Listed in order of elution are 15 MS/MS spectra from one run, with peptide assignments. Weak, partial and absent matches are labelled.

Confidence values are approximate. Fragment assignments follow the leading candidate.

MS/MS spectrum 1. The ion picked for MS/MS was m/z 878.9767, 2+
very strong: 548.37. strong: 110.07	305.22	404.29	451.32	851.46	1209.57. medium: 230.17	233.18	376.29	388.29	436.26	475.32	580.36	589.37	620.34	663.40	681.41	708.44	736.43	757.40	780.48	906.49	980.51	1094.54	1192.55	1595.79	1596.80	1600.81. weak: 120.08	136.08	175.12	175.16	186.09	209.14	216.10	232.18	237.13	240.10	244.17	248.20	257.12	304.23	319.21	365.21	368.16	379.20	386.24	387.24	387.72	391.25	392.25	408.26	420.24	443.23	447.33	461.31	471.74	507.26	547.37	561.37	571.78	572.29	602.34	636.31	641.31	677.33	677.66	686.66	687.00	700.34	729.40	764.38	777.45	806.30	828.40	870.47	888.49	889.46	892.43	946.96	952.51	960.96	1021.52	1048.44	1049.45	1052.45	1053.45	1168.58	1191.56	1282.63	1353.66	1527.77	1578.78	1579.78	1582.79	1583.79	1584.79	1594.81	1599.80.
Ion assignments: y1 (451.32), y2 (548.37), y3 (663.40), y4 (777.45), y5 (906.49), y6 (1021.52), y7 (1168.58), y8 (1282.63), y9 (1353.66), b1 (404.29), b2 (475.32), b3 (589.37), b4 (736.43), b5 (851.46), b6 (980.51), b7 (1094.54), b8 (1209.57), y5-H2O (888.49), y5-NH3 (889.46), b8-H2O (1191.56), b8-NH3 (1192.55), a1 (376.29), a2 (447.33), a3 (561.37), a4 (708.44), a6 (952.51), internal-AN (186.09), imm(F) (120.08), tag ion (305.22)
Hits:
1. [TMTpro]-VANFDENDPK[TMTpro] (0.99)
Mass error: +5.7 ppm
From protein: Rab GDP dissociation inhibitor alpha (GDI1, P31150)
Protein's organism: Homo sapiens
Order not fixed by the main ion series: none

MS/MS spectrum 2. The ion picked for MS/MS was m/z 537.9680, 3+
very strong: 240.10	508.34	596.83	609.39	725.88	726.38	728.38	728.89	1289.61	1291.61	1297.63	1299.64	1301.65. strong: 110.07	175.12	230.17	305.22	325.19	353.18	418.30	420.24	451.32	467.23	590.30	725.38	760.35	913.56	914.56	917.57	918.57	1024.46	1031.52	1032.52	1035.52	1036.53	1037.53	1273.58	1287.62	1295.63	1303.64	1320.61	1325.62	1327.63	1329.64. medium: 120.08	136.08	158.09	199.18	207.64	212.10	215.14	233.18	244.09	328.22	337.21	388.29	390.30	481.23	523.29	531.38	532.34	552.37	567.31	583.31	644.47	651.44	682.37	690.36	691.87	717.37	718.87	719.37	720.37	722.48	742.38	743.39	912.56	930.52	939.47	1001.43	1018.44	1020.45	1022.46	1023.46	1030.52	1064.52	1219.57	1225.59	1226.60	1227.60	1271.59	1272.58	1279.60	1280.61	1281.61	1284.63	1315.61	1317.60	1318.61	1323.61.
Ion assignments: y1 (451.32), y2 (552.37), y3 (651.44), y5 (930.52), y7(2+) (596.83), b1 (420.24), b2 (583.31), b3 (682.37), imm(Y) (136.08), tag ion (305.22)
Hits:
1. [TMTpro]-DYVQEVTK[TMTpro] + a sodium ion in place of a proton (+21.982 Da) (site open) (0.40)
2. something else (0.60)

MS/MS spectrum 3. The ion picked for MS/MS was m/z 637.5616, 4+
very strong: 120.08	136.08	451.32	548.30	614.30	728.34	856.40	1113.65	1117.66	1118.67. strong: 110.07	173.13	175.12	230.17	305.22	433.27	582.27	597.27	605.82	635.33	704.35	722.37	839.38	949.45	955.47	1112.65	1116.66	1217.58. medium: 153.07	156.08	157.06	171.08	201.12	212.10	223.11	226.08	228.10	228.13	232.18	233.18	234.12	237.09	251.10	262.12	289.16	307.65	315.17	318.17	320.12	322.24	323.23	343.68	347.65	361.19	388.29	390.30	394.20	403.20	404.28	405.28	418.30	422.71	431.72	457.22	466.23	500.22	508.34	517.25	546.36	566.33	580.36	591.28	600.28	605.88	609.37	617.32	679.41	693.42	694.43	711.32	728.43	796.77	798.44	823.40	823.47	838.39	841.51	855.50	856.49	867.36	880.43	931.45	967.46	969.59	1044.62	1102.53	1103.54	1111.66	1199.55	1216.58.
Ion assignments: y1 (175.12), y2 (289.16), y3 (403.20), y4 (517.25), y5 (614.30), y5(2+) (307.65), y6 (728.34), y7 (856.40), y8 (955.47), y9 (1102.53), y10 (1216.58), b1 (433.27), b2 (548.30), b3 (635.33), b4 (722.37), b5 (823.40), b6 (880.43), b7 (967.46), y4-NH3 (500.22), y5-NH3 (597.27), y6-NH3 (711.32), y7-NH3 (839.38), y10-NH3(2+) (600.28), b3-H2O (617.32), b4-H2O (704.35), b7-H2O (949.45), b9-H2O (1199.55), a1 (405.28), internal-SI-CO (173.13), internal-SI (201.12), internal-NP (212.10), internal-SY-CO (223.11), internal-IN (228.13), internal-NF-CO (234.12), internal-SY (251.10), internal-NF (262.12), internal-SIN (315.17), internal-NFV (361.19), imm(F) (120.08), imm(Y) (136.08), tag ion (305.22), y9 isotope (1103.54), y10 isotope (1217.58)
Hits:
1. [TMTpro]-QDSSTGSYSINFVQNPNNNR via the M+1 peak (0.99)
From protein: Tetratricopeptide repeat protein 1 (TTC1, Q99614)
Protein's organism: Homo sapiens
Order not fixed by the main ion series: Y8-I10

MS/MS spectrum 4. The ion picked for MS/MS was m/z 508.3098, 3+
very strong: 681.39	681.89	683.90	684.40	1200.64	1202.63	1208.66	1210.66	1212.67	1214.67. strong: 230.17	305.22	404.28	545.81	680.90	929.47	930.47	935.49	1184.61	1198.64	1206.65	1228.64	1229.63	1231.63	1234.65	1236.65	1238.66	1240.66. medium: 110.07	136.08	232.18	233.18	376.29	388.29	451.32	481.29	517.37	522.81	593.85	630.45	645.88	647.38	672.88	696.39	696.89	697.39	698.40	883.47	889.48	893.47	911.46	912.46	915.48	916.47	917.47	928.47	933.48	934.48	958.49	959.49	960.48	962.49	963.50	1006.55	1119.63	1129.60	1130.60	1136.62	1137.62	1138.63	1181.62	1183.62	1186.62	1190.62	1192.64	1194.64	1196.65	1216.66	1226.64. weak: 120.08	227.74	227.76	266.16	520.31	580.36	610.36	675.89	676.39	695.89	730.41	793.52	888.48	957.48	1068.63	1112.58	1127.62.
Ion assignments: y1 (451.32), y3 (730.41), y4 (893.47), y5 (1006.55), y6 (1119.63), b1 (404.28), b2 (517.37), b3 (630.45), b4 (793.52), a1 (376.29), imm(Y) (136.08), tag ion (305.22)
Hits:
1. [TMTpro]-VIIYQEK[TMTpro] + a sodium ion in place of a proton (+21.982 Da) (site open) (0.40)
2. something else (0.60)

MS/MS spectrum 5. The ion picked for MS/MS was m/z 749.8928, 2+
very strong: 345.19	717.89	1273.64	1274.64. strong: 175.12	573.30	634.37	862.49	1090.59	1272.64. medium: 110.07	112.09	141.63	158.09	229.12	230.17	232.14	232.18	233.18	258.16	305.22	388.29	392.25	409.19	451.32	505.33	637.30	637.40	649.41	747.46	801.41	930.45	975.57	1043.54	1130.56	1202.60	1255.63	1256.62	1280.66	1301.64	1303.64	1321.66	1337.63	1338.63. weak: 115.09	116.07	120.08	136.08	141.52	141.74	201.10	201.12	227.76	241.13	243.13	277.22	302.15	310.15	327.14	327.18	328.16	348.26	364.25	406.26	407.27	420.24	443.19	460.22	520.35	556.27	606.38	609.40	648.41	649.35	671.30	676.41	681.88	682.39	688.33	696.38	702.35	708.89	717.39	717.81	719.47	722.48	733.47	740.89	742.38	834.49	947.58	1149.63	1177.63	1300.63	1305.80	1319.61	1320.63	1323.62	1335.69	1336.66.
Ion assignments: y1 (175.12), y3 (409.19), y5 (637.30), b1 (392.25), b2 (505.33), b3 (634.37), b4 (747.46), b5 (862.49), b6 (975.57), b7 (1090.59), b8 (1177.63), y1-NH3 (158.09), y2-CH4SO (258.16), y3-CH4SO (345.19), y4-CH4SO (460.22), y5-CH4SO (573.30), y5-H2O(2+) (310.15), y6-CH4SO (688.33), y7-CH4SO (801.41), y8-CH4SO (930.45), y9-CH4SO (1043.54), a1 (364.25), a3 (606.38), a4 (719.47), a5 (834.49), a6 (947.58), a8 (1149.63), precursor-CH4SO(2+) (717.89), precursor-H2O(2+) (740.89), imm(R-NH3) (112.09), tag ion (305.22)
Hits:
1. [TMTpro]-SLEIDLDSM[Oxidation]R (0.99)
Mass error: +2.7 ppm
From protein: Keratin, type I cytoskeletal 18 (KRT18, P05783)
Protein's organism: Homo sapiens
Order not fixed by the main ion series: none

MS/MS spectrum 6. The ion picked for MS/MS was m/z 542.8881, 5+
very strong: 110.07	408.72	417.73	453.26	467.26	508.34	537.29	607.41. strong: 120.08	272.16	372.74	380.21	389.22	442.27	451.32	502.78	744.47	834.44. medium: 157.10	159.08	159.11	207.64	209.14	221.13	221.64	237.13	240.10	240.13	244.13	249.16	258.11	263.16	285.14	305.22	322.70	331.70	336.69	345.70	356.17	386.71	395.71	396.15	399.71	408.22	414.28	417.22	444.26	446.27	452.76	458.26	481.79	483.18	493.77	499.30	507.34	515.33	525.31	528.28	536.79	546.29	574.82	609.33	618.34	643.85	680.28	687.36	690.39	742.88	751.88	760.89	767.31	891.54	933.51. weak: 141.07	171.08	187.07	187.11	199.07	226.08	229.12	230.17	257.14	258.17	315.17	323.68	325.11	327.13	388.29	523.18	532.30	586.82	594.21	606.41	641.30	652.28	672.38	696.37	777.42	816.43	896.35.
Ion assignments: y1 (451.32), y2 (508.34), y3 (607.41), y4 (744.47), y4(2+) (372.74), y5 (891.54), y5(2+) (446.27), y6(2+) (481.79), y8(2+) (574.82), y9(2+) (618.34), y11(2+) (696.37), y12(2+) (760.89), b1 (442.27), b1(2+) (221.64), b2(2+) (272.16), b3 (690.39), b3(2+) (345.70), b4 (777.42), b4(2+) (389.22), b5 (834.44), b5(2+) (417.73), b6 (933.51), b6(2+) (467.26), b7(2+) (502.78), b8(2+) (546.29), y9-H2O(2+) (609.33), y11-H2O(2+) (687.36), y12-H2O(2+) (751.88), b2-H2O (525.31), b2-H2O(2+) (263.16), b3-H2O (672.38), b3-H2O(2+) (336.69), b4-H2O(2+) (380.21), b5-H2O (816.43), b5-H2O(2+) (408.72), b6-H2O(2+) (458.26), b7-H2O(2+) (493.77), b8-H2O(2+) (537.29), b9-H2O(2+) (586.82), a1 (414.28), a2 (515.33), internal-AS-H2O (141.07), internal-GV (157.10), internal-AS (159.08), internal-SV-CO (159.11), internal-ES[Dehydrated]-CO (171.08), internal-GE (187.07), internal-SV (187.11), internal-ES[Dehydrated] (199.07), internal-HV-CO (209.14), internal-VE (229.12), internal-HV (237.13), internal-GEA-H2O (240.10), internal-SGV (244.13), internal-FH-CO (257.14), internal-GEA (258.11), internal-FH (285.14), internal-SGVA (315.17), internal-AFH (356.17), imm(H) (110.07), imm(F) (120.08), tag ion (305.22)
Hits:
1. [TMTpro]-HTFSGVASVES[Dehydrated]SSGEAFHVGK[TMTpro] (0.25)
2. [TMTpro]-HTFSGVASVESS[Dehydrated]SGEAFHVGK[TMTpro] (0.25)
3. [TMTpro]-HTFSGVASVESSS[Dehydrated]GEAFHVGK[TMTpro] (0.25)
4. [TMTpro]-HTFSGVAS[Dehydrated]VESSSGEAFHVGK[TMTpro] (0.05)
5. something else (0.20)
Same sequence; the site is what is uncertain.

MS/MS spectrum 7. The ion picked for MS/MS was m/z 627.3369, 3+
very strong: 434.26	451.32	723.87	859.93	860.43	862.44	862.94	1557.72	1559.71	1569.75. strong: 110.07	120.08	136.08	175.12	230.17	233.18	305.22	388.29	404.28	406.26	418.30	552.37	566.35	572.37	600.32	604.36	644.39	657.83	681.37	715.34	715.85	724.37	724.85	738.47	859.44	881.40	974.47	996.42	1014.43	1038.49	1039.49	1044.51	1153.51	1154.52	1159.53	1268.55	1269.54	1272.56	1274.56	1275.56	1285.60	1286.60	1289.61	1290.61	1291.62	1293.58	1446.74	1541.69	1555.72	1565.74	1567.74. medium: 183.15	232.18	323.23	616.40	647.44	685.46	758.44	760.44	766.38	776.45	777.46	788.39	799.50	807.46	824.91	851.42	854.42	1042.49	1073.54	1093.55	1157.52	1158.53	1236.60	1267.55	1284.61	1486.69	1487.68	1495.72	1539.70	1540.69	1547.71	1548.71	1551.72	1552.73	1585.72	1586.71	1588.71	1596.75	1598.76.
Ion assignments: y1 (451.32), y2 (566.35), y3 (681.37), y6 (974.47), y7 (1073.54), y8 (1236.60), y10 (1446.74), y10(2+) (723.87), b1 (434.26), b3 (644.39), b4 (807.46), a1 (406.26), a3 (616.40), imm(Y) (136.08), tag ion (305.22)
Hits:
1. [TMTpro]-EPLYVGVDDDK[TMTpro] with a sodium ion in place of a proton (+21.982 Da) (unlocalised) (0.90)
From protein: ATP-dependent RNA helicase DDX18 (DDX18, Q9NVP1)
Protein's organism: Homo sapiens

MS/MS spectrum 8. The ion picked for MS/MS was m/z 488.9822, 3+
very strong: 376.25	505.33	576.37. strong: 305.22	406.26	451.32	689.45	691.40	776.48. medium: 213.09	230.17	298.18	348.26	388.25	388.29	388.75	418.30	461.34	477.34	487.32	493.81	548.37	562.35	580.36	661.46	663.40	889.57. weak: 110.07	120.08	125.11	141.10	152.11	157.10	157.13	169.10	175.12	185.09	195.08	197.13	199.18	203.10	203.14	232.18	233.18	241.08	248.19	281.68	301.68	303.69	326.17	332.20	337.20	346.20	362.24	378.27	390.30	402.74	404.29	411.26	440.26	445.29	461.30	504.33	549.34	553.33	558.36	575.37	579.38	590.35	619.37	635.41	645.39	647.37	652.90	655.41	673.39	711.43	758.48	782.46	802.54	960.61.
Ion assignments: y1 (451.32), y2 (580.36), y3 (663.40), y3(2+) (332.20), y4 (776.48), y4(2+) (388.75), y5 (889.57), y5(2+) (445.29), y6 (960.61), b1 (406.26), b2 (505.33), b3 (576.37), b4 (689.45), b5 (802.54), y2-H2O (562.35), y2-H2O(2+) (281.68), y3-H2O (645.39), y4-H2O (758.48), b2-H2O (487.32), b3-H2O (558.36), a1 (378.27), a2 (477.34), a3 (548.37), a4 (661.46), internal-T[Dehydrated]E-CO (185.09), internal-T[Dehydrated]E-H2O (195.08), internal-LT[Dehydrated] (197.13), internal-T[Dehydrated]E (213.09), internal-LT[Dehydrated]E (326.17), tag ion (305.22)
Hits:
1. [TMTpro]-TVALLT[Dehydrated]EK[TMTpro] (0.85)
2. something else (0.15)
Mass error: +2.7 ppm
From protein: Mitochondrial inner membrane m-AAA protease component AFG3L2 (AFG3L2, Q9Y4W6)
Protein's organism: Homo sapiens
Order not fixed by the main ion series: none

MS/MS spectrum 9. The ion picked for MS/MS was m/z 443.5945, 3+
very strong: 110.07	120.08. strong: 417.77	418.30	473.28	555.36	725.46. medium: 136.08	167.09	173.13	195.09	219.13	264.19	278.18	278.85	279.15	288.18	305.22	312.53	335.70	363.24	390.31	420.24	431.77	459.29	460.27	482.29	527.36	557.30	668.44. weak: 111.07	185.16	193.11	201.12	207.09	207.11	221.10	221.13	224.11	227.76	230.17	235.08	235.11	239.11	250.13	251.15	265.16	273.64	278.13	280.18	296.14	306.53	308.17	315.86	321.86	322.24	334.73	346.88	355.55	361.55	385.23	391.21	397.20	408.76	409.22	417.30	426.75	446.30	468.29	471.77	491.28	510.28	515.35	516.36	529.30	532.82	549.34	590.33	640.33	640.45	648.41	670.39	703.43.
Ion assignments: y2 (219.13), b1 (418.30), b2 (555.36), b2(2+) (278.18), b3 (668.44), b3(2+) (334.73), b4 (725.46), b4(2+) (363.24), b5(2+) (431.77), b6(2+) (482.29), y2-H2O (201.12), b6-H2O(2+) (473.28), b8-H2O(2+) (590.33), a1 (390.31), a2 (527.36), a3 (640.45), internal-GH-CO (167.09), internal-GH (195.09), internal-FS-CO (207.11), internal-HT-H2O (221.10), internal-FS (235.11), internal-HT (239.11), internal-HL (251.15), internal-GHT-H2O (278.13), internal-GHT (296.14), internal-HLG (308.17), internal-LGHT (409.22), imm(H) (110.07), imm(F) (120.08), tag ion (305.22)
Hits:
1. [TMTpro]-LHLGHTFSL (0.98)
Mass error: +3.3 ppm
From protein: Leucine--tRNA ligase, cytoplasmic (LARS1, Q9P2J5)
Protein's organism: Homo sapiens
Order not fixed by the main ion series: S8-L9

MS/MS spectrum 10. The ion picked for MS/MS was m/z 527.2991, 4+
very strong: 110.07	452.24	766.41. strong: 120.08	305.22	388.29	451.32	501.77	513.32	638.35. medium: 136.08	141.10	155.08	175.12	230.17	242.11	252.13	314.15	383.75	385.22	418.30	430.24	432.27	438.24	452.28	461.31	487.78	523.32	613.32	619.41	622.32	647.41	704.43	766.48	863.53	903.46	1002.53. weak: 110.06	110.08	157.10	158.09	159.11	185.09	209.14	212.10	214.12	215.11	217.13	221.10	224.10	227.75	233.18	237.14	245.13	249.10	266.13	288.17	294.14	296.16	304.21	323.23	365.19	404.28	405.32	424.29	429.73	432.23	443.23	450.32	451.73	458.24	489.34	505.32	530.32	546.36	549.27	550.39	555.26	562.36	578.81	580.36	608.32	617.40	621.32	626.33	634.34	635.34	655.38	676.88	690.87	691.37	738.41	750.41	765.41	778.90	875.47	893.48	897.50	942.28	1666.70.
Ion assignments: y1 (451.32), y2 (550.39), y3 (619.41), y4 (766.48), y4(2+) (383.75), y5 (863.53), y5(2+) (432.27), b1 (452.28), b2 (523.32), b3 (638.35), b4 (766.41), b5 (903.46), b5(2+) (452.24), b6 (1002.53), b6(2+) (501.77), b8(2+) (578.81), b9(2+) (622.32), b12(2+) (778.90), b5-H2O(2+) (443.23), b9-H2O(2+) (613.32), a1 (424.29), a4 (738.41), a5 (875.47), internal-PG (155.08), internal-SP-CO (157.10), internal-SP (185.09), internal-HV-CO (209.14), internal-PF-CO (217.13), internal-PGS-H2O (224.10), internal-HV (237.14), internal-PGS (242.11), internal-PF (245.13), internal-QH (266.13), internal-PFS[Dehydrated] (314.15), internal-QHV (365.19), internal-PGSPFS[Dehydrated] (555.26), imm(H) (110.07), imm(F) (120.08), tag ion (305.22)
Hits:
1. [TMTpro]-FADQHVPGSPFS[Dehydrated]VK[TMTpro] (0.90)
Mass error: +5.6 ppm
From protein: Filamin-A (FLNA, P21333)
Protein's organism: Homo sapiens
Order not fixed by the main ion series: P7-G8

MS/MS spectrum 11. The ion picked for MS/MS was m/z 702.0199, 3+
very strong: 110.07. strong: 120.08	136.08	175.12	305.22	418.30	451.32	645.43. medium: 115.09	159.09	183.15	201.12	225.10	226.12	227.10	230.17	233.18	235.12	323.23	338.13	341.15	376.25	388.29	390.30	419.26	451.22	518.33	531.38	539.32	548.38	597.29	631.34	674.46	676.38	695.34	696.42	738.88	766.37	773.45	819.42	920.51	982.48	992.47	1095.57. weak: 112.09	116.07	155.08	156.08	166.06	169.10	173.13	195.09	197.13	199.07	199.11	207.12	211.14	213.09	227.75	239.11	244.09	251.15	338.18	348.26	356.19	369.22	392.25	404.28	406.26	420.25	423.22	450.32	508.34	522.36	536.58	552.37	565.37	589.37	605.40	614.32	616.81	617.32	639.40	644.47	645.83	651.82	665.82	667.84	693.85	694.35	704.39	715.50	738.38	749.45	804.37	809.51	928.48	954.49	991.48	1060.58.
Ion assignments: y3 (356.19), b1 (419.26), b2 (518.33), b3 (589.37), b4 (704.39), b5 (819.42), b6 (982.48), b7 (1095.57), b8(2+) (616.81), b11(2+) (738.38), y2-H2O (201.12), y3-H2O (338.18), y9-H2O (991.48), b10-H2O(2+) (693.85), b10-NH3(2+) (694.35), a6 (954.49), imm(H) (110.07), imm(Y) (136.08), tag ion (305.22), b8(2+) isotope (617.32), b11(2+) isotope (738.88)
Hits:
1. [TMTpro]-NVADDYIHTAAC[Carbamidomethyl]LHSL (0.90)
Mass error: -0.1 ppm
From protein: Sorting nexin-5 (SNX5, Q9Y5X3)
Protein's organism: Homo sapiens
Order not fixed by the main ion series: T9-A11, C12-L13, H14-L16

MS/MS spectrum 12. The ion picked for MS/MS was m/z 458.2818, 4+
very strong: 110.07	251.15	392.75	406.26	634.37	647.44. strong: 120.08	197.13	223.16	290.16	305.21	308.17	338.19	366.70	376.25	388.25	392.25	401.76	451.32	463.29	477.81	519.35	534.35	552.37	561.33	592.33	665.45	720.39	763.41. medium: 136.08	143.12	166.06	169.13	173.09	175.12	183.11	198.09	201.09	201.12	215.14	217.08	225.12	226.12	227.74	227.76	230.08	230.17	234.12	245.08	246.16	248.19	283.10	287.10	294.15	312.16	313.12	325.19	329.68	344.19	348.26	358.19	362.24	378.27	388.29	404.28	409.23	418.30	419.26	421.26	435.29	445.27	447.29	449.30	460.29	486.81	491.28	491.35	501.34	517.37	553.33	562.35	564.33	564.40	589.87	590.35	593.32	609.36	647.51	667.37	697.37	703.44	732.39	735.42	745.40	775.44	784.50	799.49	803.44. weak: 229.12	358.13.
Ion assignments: no ion series assigned
Hits: not identified

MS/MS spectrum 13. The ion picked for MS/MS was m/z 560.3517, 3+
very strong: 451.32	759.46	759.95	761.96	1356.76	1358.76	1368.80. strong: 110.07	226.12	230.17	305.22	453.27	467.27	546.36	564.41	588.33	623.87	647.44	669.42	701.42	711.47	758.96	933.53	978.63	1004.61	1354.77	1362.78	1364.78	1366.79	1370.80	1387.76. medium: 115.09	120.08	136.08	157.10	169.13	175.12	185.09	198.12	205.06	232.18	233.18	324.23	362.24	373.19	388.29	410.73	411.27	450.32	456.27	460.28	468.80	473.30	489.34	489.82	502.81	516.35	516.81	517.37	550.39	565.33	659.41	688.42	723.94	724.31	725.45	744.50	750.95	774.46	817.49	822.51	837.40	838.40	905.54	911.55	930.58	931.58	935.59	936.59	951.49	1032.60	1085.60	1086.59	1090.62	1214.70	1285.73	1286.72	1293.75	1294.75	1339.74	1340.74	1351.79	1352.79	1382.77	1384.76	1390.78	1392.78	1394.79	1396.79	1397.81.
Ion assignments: no ion series assigned
Hits: no confident match

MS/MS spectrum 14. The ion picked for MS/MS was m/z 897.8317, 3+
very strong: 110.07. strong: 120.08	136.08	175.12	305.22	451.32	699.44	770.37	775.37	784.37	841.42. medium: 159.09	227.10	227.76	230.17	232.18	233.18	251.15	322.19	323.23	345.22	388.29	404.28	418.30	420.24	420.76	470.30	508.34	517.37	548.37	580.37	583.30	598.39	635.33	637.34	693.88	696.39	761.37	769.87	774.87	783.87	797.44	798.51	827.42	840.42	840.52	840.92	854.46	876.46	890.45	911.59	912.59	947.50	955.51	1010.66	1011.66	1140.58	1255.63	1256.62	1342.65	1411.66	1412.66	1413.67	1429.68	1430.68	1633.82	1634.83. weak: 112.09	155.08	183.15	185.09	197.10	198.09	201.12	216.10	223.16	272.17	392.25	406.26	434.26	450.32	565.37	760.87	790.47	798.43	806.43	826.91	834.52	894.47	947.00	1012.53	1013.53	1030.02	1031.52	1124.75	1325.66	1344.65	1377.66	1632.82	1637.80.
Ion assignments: y1 (451.32), y2 (598.39), y3 (699.44), y4 (798.51), y5 (911.59), y6 (1010.66), b1 (420.24), b2 (583.30), b3 (696.39), b4 (797.44), b5 (854.46), b6 (955.51), b7 (1012.53), b8 (1140.58), b10 (1342.65), b11 (1429.68), b12(2+) (783.87), b13(2+) (840.42), b11-H2O (1411.66), b11-NH3 (1412.66), b12-H2O(2+) (774.87), b12-NH3(2+) (775.37), a1 (392.25), internal-GTG-H2O (198.09), internal-VT (201.12), internal-GTG (216.10), internal-HL-CO (223.16), internal-HL (251.15), imm(H) (110.07), imm(F) (120.08), imm(Y) (136.08), tag ion (305.22), b12(2+) isotope (784.37), b13(2+) isotope (840.92), b13(2+) 2nd isotope (841.42), y5 isotope (912.59), y6 isotope (1011.66), b7 isotope (1013.53), b11-NH3 isotope (1413.67), b11 isotope (1430.68)
Hits:
1. [TMTpro]-DYLTGTGQDSSHLVLVTFK[TMTpro] via the M+2 peak (0.99)
From protein: WD repeat and coiled-coil-containing protein (WDCP, Q9H6R7)
Protein's organism: Homo sapiens
Order not fixed by the main ion series: D9-S10

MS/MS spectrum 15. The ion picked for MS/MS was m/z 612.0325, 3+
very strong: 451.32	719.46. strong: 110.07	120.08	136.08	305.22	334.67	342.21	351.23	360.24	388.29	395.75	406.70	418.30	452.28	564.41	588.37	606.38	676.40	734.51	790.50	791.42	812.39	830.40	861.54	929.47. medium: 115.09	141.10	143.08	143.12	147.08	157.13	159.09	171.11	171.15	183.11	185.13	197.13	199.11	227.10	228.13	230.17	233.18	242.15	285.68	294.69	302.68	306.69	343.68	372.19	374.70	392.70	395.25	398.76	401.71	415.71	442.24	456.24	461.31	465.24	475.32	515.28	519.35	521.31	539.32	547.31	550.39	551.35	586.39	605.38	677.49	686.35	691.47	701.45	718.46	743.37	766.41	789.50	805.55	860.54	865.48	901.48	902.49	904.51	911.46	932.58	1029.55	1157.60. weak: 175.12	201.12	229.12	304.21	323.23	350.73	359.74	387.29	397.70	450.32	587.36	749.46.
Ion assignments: y1 (451.32), y2 (564.41), y3 (677.49), y4 (734.51), y5 (805.55), b1 (452.28), b2 (539.32), b3 (686.35), b4 (743.37), b5 (830.40), b6 (929.47), b2-H2O (521.31), b5-CH4SO (766.41), b5-H2O (812.39), b6-CH4SO (865.48), b6-H2O (911.46), a6 (901.48), internal-VAG (228.13), internal-AGL (242.15), imm(F) (120.08), tag ion (305.22), a6 isotope (902.49)
Hits:
1. [TMTpro]-FSM[Oxidation]GSVVAGLLK[TMTpro] via the M+1 peak (0.99)
From protein: Complex I assembly factor ACAD9, mitochondrial (ACAD9, Q9H845)
Protein's organism: Homo sapiens
Order not fixed by the main ion series: none

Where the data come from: The sample comes from Homo sapiens. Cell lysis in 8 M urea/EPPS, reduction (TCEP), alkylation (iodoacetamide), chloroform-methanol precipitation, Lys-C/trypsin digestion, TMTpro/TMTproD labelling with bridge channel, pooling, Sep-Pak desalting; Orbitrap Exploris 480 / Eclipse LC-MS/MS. Sample details: material: cells. Enzyme used for proteolysis: trypsin. Fragmentation | HCD.